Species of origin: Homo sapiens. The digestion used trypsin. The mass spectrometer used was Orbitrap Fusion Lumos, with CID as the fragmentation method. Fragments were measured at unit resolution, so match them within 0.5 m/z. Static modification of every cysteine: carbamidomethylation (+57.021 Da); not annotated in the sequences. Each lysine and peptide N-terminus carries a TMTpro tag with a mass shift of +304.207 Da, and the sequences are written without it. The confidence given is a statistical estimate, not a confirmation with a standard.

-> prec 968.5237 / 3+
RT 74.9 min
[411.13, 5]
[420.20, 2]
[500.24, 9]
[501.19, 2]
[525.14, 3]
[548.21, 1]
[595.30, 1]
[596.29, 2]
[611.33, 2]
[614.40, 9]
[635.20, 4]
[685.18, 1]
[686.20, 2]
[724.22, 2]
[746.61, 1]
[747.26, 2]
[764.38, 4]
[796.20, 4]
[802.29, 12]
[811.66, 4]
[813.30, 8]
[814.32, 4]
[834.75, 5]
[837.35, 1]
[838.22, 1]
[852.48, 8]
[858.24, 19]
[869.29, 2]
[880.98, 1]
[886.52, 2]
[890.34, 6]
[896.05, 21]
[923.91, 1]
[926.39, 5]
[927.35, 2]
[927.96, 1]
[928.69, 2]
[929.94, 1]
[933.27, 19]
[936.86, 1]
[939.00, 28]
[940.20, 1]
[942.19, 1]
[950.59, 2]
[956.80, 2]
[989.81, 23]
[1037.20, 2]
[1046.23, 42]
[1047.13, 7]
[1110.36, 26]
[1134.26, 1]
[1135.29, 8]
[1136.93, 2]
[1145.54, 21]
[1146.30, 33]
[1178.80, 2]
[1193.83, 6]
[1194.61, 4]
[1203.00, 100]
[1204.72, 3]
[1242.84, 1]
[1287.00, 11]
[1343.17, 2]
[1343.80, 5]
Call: DQSPGKGTLEDQIIQANPALEA
Chance of being right: 0.99
Molecular formula: C113[13C]14H209N29[15N]4O43; Calculated monoisotopic mass: 2902.5533 Da; Precursor error: -1.4 ppm; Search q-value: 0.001; Protein: Myosin-7 (MYH7, P12883); Protein's organism: Homo sapiens; Order not fixed by the main ion series: D1-S3, P4-E10, P18-A19, E21-A22
Peak assignments:
[411.13, 5] n/a
[420.20, 2] n/a
[500.24, 9] y(5)
[501.19, 2] y(5) isotope
[525.14, 3] n/a
[548.21, 1] n/a
[595.30, 1] n/a
[596.29, 2] n/a
[611.33, 2] n/a
[614.40, 9] y(6)
[635.20, 4] b(3)
[685.18, 1] n/a
[686.20, 2] n/a
[724.22, 2] n/a
[746.61, 1] n/a
[747.26, 2] n/a
[764.38, 4] n/a
[796.20, 4] n/a
[802.29, 12] n/a
[811.66, 4] b(10)^2+
[813.30, 8] y(8)
[814.32, 4] y(8) isotope
[834.75, 5] n/a
[837.35, 1] n/a
[838.22, 1] n/a
[852.48, 8] n/a
[858.24, 19] n/a
[869.29, 2] b(11)^2+
[880.98, 1] n/a
[886.52, 2] n/a
[890.34, 6] n/a
[896.05, 21] n/a
[923.91, 1] n/a
[926.39, 5] y(9)
[927.35, 2] y(9) isotope
[927.96, 1] n/a
[928.69, 2] n/a
[929.94, 1] n/a
[933.27, 19] b(12)^2+
[936.86, 1] n/a
[939.00, 28] n/a
[940.20, 1] n/a
[942.19, 1] n/a
[950.59, 2] n/a
[956.80, 2] n/a
[989.81, 23] b(13)^2+
[1037.20, 2] n/a
[1046.23, 42] b(14)^2+
[1047.13, 7] n/a
[1110.36, 26] b(15)^2+
[1134.26, 1] n/a
[1135.29, 8] y(19)^2+
[1136.93, 2] n/a
[1145.54, 21] b(16)^2+
[1146.30, 33] n/a
[1178.80, 2] n/a
[1193.83, 6] n/a
[1194.61, 4] n/a
[1203.00, 100] b(17)^2+
[1204.72, 3] b(6)-NH3
[1242.84, 1] n/a
[1287.00, 11] b(19)^2+
[1343.17, 2] b(20)^2+
[1343.80, 5] n/a